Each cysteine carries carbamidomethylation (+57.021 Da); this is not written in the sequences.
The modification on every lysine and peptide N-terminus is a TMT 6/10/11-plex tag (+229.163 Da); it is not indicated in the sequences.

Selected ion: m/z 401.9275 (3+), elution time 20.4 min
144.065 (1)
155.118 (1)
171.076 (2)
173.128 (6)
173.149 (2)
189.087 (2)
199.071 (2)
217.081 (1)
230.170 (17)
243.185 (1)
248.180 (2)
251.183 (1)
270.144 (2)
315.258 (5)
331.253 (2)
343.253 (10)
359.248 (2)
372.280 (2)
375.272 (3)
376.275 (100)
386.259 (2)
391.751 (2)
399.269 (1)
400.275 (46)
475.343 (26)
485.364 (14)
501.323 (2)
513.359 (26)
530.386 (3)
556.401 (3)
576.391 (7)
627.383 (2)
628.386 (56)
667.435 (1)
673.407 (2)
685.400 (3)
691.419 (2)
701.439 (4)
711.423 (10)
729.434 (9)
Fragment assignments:
y1 +K: 376.28
y2 +V: 475.34
y3 +T: 576.39
y4 +D: 691.42
b1 +L: 343.25
b2 +G: 400.28
b3 +I: 513.36
b4 +D: 628.39
b5 +T: 729.43
y1-NH3: 359.25
y4-H2O: 673.41
b5-H2O: 711.42
a1: 315.26
a2: 372.28
a3: 485.36
a5: 701.44
internal DT-CO: 189.09
internal DT-H2O: 199.07
internal DT: 217.08
whole tag: 230.17
Sequence: LGIDTVK (0.99)
Modified residues: only the fixed ones
Molecular formula: C49[13C]8H100N10[15N]2O15
Calculated monoisotopic mass: 1202.7640 Da
Error: -2.8 ppm
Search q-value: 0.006
Precursor neutral mass: 1202.761 Da

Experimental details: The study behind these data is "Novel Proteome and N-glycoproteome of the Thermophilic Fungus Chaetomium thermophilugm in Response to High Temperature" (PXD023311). The sample was taken from Thermochaetoides thermophila. Experimental condition: strain: CGMCC 3.17990; material: mycelium; medium: CCM medium; time: 3 days growth; temperature: 30, 50 and 55 °C mixed in one TMT set; fraction: 10. Protein cleavage by trypsin. Instrument used: Q Exactive Plus. Fragmentation used: HCD.